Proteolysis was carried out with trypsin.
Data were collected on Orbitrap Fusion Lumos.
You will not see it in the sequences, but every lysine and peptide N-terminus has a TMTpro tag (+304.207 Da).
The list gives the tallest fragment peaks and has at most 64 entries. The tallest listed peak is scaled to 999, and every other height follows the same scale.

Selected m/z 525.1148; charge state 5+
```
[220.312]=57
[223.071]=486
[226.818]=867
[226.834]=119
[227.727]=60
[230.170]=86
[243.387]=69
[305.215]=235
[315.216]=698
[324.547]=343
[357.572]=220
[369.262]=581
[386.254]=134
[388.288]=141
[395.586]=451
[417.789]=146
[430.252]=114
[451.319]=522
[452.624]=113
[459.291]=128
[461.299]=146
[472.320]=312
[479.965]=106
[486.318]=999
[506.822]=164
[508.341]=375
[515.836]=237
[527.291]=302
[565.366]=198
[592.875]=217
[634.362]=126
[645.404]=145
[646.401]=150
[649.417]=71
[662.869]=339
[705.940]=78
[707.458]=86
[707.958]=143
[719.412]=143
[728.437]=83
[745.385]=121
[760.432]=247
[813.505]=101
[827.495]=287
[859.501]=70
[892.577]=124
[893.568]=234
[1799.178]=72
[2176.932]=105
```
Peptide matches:
- KPHVNIGTIGHVDHGK 0.99
Modifications: only the fixed ones; Chemical formula: C99[13C]21H196N28[15N]6O30; Error: -0.3 ppm; Bonds covered: 14 of 15; Protein's organism: Bdellovibrio bacteriovorus; Observed mass: 2620.538 Da; Specificity: one end was not made by the enzyme; Order taken from the database: T8-I9
Peak identities:
| m/z | ion |
|---|---|
| 486.32 | b3++ |
| 369.26 | b1++ |
| 451.32 | y1 |
| 395.59 | b5+++ |
| 508.34 | y2 |
| 324.55 | b3+++ |
| 662.87 | y10++ |
| 527.29 | y7++ |
| 760.43 | y4 |
| 305.22 | whole tag |
| 357.57 | b4+++ |
| 592.88 | b5++ |
| 417.79 | b2++ |
| 645.40 | y3 |
| 719.41 | y11++ |
| 634.36 | y9++ |
| 430.25 | y5++ |
| 813.51 | b10++ |
| 649.42 | b6++ |
| 859.50 | y5 |